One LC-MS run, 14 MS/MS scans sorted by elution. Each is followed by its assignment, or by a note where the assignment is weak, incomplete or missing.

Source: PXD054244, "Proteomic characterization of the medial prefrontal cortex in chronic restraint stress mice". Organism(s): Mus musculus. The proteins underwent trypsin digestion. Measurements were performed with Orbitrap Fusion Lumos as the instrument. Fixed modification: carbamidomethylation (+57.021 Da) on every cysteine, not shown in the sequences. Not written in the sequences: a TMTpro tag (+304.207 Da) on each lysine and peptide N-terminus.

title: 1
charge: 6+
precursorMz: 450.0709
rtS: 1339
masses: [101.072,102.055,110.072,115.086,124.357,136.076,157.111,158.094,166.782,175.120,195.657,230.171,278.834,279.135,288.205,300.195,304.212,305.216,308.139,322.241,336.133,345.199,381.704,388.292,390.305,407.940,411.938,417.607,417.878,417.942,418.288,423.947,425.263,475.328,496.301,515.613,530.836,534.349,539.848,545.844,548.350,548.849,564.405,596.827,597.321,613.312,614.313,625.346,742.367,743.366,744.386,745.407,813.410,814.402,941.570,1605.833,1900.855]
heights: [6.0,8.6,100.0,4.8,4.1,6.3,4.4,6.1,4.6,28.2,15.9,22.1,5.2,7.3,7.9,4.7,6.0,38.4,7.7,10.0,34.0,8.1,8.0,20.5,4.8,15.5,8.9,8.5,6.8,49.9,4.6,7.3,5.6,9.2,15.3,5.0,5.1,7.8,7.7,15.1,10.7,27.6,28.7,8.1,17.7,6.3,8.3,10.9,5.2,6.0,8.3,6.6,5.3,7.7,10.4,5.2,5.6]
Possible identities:
#1 IGNPLDRDTNHGPQNHEAHLR (90%)
Chemical formula: C107[13C]7H180N38[15N]2O36
Bonds covered: 7 of 20
Matched peaks:
- immonium Q, 101.072
- immonium E, 102.055
- immonium H, 110.072
- y1-NH3, 158.094
- y1, 175.120
- y2, 288.205
- cleaved tag, 305.216
- y6++, 381.704
- a1, 390.305
- y3, 425.263
- b2, 475.328
- y4, 496.301
- y5, 625.346
- y6-H2O, 744.386

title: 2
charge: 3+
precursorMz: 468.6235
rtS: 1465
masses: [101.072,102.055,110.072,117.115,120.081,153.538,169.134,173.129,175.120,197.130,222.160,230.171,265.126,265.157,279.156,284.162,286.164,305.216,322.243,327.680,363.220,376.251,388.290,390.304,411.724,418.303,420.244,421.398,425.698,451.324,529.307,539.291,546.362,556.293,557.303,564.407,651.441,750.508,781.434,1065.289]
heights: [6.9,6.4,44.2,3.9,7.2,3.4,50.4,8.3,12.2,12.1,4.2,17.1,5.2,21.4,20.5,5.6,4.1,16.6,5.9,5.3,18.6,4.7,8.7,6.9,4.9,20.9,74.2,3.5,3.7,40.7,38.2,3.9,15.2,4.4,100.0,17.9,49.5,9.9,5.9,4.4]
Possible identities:
#1 DHPVSLK (99%)
Chemical formula: C51[13C]14H108N12[15N]4O17
Bonds covered: 6 of 6
Matched peaks:
- immonium H, 110.072
- int PV-CO, 169.134
- int PV, 197.130
- b2++, 279.156
- int PVS, 284.162
- cleaved tag, 305.216
- b3++, 327.680
- b5-H2O++, 411.724
- b1, 420.244
- y1, 451.324
- a2, 529.307
- b2-H2O, 539.291
- b2, 557.303
- y2, 564.407
- y3, 651.441
- y4, 750.508

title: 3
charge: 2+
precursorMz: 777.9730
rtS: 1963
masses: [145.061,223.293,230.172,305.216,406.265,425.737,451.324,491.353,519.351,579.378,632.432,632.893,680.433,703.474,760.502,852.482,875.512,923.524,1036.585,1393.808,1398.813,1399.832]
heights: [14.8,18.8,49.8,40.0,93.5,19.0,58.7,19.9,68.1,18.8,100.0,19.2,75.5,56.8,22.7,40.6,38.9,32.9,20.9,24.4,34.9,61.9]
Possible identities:
#1 TLLAGDTQK (99%)
Chemical formula: C56[13C]14H121N13[15N]4O21
Bonds covered: 8 of 8
Matched peaks:
- cleaved tag, 305.216
- b1, 406.265
- y1, 451.324
- a2, 491.353
- b2, 519.351
- y2, 579.378
- b3, 632.432
- y3, 680.433
- b4, 703.474
- b5, 760.502
- y5, 852.482
- b6, 875.512
- y6, 923.524

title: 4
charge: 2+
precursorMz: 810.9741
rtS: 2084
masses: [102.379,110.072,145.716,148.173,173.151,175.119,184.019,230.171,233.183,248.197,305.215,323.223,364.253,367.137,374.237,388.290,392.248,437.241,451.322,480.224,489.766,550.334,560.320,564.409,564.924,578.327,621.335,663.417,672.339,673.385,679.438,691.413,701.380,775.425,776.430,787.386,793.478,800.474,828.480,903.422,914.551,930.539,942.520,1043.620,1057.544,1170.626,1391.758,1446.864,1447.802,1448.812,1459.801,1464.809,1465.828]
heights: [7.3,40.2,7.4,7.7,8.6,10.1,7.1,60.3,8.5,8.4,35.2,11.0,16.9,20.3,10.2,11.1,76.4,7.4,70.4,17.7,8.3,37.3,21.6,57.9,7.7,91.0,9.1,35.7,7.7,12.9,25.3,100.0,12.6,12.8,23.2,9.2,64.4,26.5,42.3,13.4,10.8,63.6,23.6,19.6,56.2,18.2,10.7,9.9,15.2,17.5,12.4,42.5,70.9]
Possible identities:
#1 SWLHNDLK (99%)
Chemical formula: C62[13C]14H119N15[15N]4O19
Bonds covered: 7 of 7
Matched peaks:
- immonium H, 110.072
- cleaved tag, 305.215
- a1, 364.253
- int HND, 367.137
- b1, 392.248
- y1, 451.322
- int LHND, 480.224
- a2, 550.334
- b2-H2O, 560.320
- y2, 564.409
- b2, 578.327
- a3, 663.417
- y3, 679.438
- b3, 691.413
- y4, 793.478
- a4, 800.474
- b4, 828.480
- y5, 930.539
- b5, 942.520
- y6, 1043.620
- b6, 1057.544
- b7, 1170.626

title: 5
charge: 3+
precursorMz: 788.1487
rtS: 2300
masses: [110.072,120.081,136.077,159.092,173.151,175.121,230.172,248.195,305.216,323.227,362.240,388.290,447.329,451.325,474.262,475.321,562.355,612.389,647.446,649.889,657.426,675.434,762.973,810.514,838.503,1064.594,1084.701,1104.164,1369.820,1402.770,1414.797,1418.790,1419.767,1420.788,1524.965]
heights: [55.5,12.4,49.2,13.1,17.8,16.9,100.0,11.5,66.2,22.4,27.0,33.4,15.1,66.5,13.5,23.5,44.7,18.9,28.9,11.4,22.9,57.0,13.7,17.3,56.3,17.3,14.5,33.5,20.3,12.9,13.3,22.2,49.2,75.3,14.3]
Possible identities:
#1 GISIYPETLSNKK (99%)
Chemical formula: C89[13C]21H183N19[15N]6O30
Bonds covered: 8 of 12
Matched peaks:
- immonium Y, 136.077
- cleaved tag, 305.216
- b1, 362.240
- a2, 447.329
- y1, 451.325
- b2, 475.321
- b3, 562.355
- a4, 647.446
- b4-H2O, 657.426
- b4, 675.434
- y8++, 762.973
- a5, 810.514
- b5, 838.503
- b7, 1064.594
- y4, 1084.701

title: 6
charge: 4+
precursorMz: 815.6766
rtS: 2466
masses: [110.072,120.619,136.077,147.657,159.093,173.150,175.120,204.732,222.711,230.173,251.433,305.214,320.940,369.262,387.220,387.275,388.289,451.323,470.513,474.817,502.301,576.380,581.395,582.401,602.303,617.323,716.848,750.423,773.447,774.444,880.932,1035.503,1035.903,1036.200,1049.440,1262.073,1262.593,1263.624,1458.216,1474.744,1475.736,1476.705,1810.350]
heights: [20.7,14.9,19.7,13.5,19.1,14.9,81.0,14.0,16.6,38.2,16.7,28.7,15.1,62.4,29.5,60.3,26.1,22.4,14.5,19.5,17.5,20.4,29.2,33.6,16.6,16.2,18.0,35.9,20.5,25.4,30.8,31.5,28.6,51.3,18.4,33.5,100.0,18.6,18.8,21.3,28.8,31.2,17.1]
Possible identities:
#1 KPNYSSVDLSEVEWEDRDDVLR (90%)
Chemical formula: C130[13C]14H225N33[15N]4O48
Bonds covered: 9 of 21
Matched peaks:
- immonium Y, 136.077
- immonium W, 159.093
- y1, 175.120
- cleaved tag, 305.214
- b1++, 369.262
- y6++, 387.220
- y3, 387.275
- b3++, 474.817
- y4, 502.301
- y9++, 602.303
- y5, 617.323
- b8++, 750.423
- y14++, 880.932
- y21++, 1262.073

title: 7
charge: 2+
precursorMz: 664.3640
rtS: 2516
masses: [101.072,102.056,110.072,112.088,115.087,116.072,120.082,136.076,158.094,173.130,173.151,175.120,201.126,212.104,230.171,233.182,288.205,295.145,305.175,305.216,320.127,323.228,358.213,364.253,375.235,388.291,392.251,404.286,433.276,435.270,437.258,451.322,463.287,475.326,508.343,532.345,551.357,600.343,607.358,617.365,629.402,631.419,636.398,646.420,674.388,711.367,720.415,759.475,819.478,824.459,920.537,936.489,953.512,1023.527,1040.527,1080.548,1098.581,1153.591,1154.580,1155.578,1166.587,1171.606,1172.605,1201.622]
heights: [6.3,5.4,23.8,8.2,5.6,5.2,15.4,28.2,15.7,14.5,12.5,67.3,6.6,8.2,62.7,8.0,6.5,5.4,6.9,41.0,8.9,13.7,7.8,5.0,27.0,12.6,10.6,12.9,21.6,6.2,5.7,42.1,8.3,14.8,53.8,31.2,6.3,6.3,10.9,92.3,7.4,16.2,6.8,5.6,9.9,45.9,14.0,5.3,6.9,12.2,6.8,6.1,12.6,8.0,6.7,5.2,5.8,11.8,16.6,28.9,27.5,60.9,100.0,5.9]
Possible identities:
#1 SFGDLESLR (98%)
Chemical formula: C52[13C]7H95N13[15N]2O19
Bonds covered: 6 of 8
Matched peaks:
- immonium E, 102.056
- immonium R-NH3, 112.088
- immonium F, 120.082
- y1-NH3, 158.094
- y1, 175.120
- y2, 288.205
- cleaved tag, 305.216
- int FGD, 320.127
- y3-NH3, 358.213
- a1, 364.253
- y3, 375.235
- b1, 392.251
- y5-NH3, 600.343
- y5, 617.365
- b4, 711.367
- b5, 824.459
- y8, 936.489
- b6, 953.512
- b7, 1040.527
- b8, 1153.591

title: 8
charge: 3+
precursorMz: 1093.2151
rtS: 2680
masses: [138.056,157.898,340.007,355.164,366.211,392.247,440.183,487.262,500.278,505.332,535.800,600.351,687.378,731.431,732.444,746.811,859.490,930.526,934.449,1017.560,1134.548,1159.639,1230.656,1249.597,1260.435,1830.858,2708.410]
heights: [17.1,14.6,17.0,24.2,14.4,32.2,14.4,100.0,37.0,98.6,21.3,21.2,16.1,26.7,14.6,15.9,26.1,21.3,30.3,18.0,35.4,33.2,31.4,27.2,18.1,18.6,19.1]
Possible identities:
#1 SIPEQASAAAPDSSALEVDSISCSLPGASR (90%)
Chemical formula: C130[13C]7H226N36[15N]2O52S
Bonds covered: 14 of 29
Matched peaks:
- int PEQ, 355.164
- b1, 392.247
- y5, 487.262
- b2, 505.332
- y6, 600.351
- y7, 687.378
- b4, 731.431
- b5, 859.490
- b6, 930.526
- y9, 934.449
- b7, 1017.560
- y11, 1134.548
- b9, 1159.639
- b10, 1230.656
- y12, 1249.597

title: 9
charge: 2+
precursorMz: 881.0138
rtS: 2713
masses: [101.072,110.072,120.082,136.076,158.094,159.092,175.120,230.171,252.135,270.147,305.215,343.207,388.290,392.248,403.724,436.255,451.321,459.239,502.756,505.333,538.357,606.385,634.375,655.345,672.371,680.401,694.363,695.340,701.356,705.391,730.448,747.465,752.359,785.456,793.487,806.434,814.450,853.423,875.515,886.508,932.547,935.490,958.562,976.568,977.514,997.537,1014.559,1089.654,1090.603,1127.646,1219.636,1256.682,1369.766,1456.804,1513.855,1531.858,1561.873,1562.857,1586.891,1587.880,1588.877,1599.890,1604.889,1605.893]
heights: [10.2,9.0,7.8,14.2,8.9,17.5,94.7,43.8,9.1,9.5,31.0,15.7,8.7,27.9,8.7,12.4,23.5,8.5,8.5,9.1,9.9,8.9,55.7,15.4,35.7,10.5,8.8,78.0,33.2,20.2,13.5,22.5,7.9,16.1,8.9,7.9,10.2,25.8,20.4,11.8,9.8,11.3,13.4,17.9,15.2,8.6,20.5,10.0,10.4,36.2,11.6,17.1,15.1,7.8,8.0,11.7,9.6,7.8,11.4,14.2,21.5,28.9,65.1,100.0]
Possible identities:
#1 SLEIQTLPTALDR (99%)
Chemical formula: C71[13C]7H134N18[15N]2O25
Bonds covered: 8 of 12
Matched peaks:
- immonium Q, 101.072
- y1-NH3, 158.094
- y1, 175.120
- int PTA-H2O, 252.135
- int PTA, 270.147
- cleaved tag, 305.215
- b1, 392.248
- b2, 505.333
- a3, 606.385
- b3, 634.375
- y6-NH3, 655.345
- y6, 672.371
- b4, 747.465
- y7, 785.456
- b5, 875.515
- y8, 886.508
- b6-H2O, 958.562
- b6, 976.568
- y9-NH3, 997.537
- y9, 1014.559
- b7, 1089.654
- y10, 1127.646
- y11, 1256.682
- y12, 1369.766
- b12, 1586.891

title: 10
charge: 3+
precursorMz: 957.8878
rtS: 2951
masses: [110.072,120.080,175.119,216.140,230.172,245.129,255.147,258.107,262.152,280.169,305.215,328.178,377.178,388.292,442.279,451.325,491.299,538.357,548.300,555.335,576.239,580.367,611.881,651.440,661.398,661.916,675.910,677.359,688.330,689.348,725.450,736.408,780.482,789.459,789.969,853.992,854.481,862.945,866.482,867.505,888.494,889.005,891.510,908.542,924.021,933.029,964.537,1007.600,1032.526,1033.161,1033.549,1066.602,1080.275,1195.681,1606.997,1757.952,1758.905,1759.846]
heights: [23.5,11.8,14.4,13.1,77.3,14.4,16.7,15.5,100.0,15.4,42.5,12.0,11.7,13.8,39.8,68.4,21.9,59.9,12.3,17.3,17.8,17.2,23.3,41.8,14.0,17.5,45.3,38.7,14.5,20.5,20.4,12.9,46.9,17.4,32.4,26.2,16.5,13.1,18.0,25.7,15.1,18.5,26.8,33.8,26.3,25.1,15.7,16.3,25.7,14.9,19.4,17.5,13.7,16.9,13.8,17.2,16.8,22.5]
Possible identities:
#1 WADKLQVEQSAVQELSK (99%)
Chemical formula: C110[13C]21H214N26[15N]6O38
Bonds covered: 14 of 16
Matched peaks:
- cleaved tag, 305.215
- y1, 451.325
- b1, 491.299
- y2, 538.357
- b4++, 555.335
- b5++, 611.881
- y3, 651.440
- b6++, 675.910
- b3, 677.359
- b7++, 725.450
- y4, 780.482
- b8++, 789.969
- b9++, 853.992
- b10-H2O++, 888.494
- b10-NH3++, 889.005
- y5-NH3, 891.510
- y5, 908.542
- b11-H2O++, 924.021
- b11++, 933.029
- y6, 1007.600

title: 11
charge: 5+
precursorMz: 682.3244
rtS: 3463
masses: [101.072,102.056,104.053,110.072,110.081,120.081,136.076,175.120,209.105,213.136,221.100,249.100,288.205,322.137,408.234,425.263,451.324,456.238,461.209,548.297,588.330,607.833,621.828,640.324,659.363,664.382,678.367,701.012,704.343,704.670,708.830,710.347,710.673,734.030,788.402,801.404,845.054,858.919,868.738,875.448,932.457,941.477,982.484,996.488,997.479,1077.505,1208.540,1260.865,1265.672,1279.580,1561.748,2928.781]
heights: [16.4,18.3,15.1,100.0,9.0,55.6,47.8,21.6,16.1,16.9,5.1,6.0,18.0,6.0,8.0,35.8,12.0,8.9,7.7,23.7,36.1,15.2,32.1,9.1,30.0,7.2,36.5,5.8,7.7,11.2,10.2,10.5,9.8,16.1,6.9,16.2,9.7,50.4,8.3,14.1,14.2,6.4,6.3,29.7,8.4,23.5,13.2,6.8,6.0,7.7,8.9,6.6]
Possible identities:
#1 GYDRDIAFIMDDFQHAMSDSEAYHLR (99%)
Chemical formula: C143[13C]7H220N38[15N]2O47S2
Bonds covered: 19 of 25
Matched peaks:
- immonium Q, 101.072
- immonium E, 102.056
- immonium M, 104.053
- immonium H, 110.072
- immonium F, 120.081
- immonium Y, 136.076
- y1, 175.120
- int HA, 209.105
- y3++, 213.136
- y2, 288.205
- y3-NH3, 408.234
- y3, 425.263
- b5++, 456.238
- b7++, 548.297
- y4, 588.330
- b8++, 621.828
- b3, 640.324
- y5, 659.363
- b9++, 678.367
- y12++, 708.830
- b15+++, 710.347
- b16+++, 734.030
- y6, 788.402
- b11++, 801.404
- b19+++, 845.054
- b12++, 858.919
- y7, 875.448
- b13++, 932.457
- b14++, 996.488
- y9, 1077.505
- y10, 1208.540
- y11, 1279.580

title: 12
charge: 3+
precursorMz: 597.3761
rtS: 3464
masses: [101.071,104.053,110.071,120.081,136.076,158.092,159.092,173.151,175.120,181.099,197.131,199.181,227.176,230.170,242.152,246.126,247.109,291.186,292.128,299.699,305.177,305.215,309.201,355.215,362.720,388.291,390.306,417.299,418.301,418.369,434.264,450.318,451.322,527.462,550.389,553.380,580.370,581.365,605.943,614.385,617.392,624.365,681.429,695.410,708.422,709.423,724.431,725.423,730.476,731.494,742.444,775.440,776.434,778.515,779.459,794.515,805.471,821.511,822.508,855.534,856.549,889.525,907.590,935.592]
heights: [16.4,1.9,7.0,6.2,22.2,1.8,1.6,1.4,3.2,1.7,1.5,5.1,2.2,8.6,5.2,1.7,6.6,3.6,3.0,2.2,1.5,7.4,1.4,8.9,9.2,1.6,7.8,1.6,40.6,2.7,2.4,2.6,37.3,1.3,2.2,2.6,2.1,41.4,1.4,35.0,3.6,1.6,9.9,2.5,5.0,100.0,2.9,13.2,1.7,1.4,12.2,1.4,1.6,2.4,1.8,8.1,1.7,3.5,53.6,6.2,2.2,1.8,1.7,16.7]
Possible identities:
#1 LYQLLIQYK (99%)
Chemical formula: C74[13C]14H142N14[15N]4O20
Bonds covered: 8 of 8
Matched peaks:
- immonium Q, 101.071
- immonium Y, 136.076
- int LL-CO, 199.181
- int LL, 227.176
- int QL, 242.152
- cleaved tag, 305.215
- a1, 390.306
- b1, 418.301
- y1, 451.322
- b2, 581.365
- y2, 614.385
- a3, 681.429
- b3, 709.423
- y3-H2O, 724.431
- y3-NH3, 725.423
- y3, 742.444
- a4, 794.515
- b4, 822.508
- y4, 855.534
- b5, 935.592

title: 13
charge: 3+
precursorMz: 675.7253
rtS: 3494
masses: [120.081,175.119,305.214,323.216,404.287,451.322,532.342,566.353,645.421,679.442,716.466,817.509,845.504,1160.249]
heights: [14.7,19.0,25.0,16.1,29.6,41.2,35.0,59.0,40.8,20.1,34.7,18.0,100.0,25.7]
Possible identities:
#1 VQLAELIDCLDK (99%)
Chemical formula: C77[13C]14H155N17[15N]4O27S
Bonds covered: 8 of 11
Matched peaks:
- cleaved tag, 305.214
- b1, 404.287
- y1, 451.322
- b2, 532.342
- y2, 566.353
- b3, 645.421
- y3, 679.442
- b4, 716.466
- a5, 817.509
- b5, 845.504

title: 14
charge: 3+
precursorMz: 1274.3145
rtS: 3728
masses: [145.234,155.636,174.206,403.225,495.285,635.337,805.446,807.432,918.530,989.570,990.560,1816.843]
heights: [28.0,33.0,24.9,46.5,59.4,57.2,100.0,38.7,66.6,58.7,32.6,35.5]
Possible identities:
#1 SAGDLGIAVCNVPAASVEETADSTLCHILNLYR (60%)
Matched peaks:
- b4, 635.337
- b6, 805.446
- b7, 918.530
- b8, 989.570